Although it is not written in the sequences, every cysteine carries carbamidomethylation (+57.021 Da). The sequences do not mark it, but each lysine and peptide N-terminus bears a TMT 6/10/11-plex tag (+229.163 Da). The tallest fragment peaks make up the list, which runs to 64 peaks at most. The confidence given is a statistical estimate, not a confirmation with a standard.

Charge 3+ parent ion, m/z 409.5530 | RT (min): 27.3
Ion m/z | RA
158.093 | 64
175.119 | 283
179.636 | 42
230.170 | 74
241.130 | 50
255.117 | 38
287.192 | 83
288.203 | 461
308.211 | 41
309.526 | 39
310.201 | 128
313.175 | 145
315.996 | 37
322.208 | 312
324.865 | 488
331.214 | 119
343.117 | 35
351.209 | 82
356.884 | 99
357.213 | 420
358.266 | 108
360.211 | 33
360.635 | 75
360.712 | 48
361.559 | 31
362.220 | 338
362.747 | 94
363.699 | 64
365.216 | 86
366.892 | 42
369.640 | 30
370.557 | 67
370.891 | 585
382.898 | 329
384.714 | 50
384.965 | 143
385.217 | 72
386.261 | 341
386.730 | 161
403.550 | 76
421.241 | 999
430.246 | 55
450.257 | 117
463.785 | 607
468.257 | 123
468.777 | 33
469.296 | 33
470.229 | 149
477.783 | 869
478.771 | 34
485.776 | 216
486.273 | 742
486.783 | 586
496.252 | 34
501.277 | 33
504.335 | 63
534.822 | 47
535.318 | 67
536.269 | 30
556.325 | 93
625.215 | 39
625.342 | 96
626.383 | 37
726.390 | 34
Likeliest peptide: GVTRES(+79.97)LR, very high
Modifications: phosphorylation on S6
Elemental formula: C45[13C]4H89N15[15N]O18P
Calculated mass: 1225.6383 Da
Precursor error: -0.9 ppm
Intensity explained: 44%
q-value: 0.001
Source protein: Uncharacterized protein (PF3D7_1327300, A0A5K1K8E0)
Protein positions: 1628-1635
Observed mass: 1225.637 Da
Annotated peaks: 421.241: b6-H3PO4++ | 477.783: b7-H3PO4++ | 486.273: y4-H3PO4 | 288.203: y2 | 386.261: b2 | 322.208: b4++ | 175.119: y1 | 386.730: b5++ | 470.229: b6++ | 358.266: a2 | 287.192: b1 | 403.550: precursor-H2O+++ | 230.170: cleaved tag | 158.093: y1-NH3 | 626.383: b4-NH3 | 469.296: b3-H2O

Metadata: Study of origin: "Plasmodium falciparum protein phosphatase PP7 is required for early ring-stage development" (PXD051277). Species sampled: Plasmodium falciparum 3D7. Experimental condition: strain: 3D7 DiCre PP7-HA:loxP; material: schizonts (saponin-lysed parasite pellet); medium: RPMI 1640 with Albumax II in human erythrocytes; extract: SMOAC phosphopeptide enrichment, basic reversed-phase fractionation; tmt channels: vehicle (DMSO) vs rapamycin-induced PP7 disruption, 5 each; fraction: fraction 4. Enzyme: trypsin. Instrument: Orbitrap Eclipse, CID.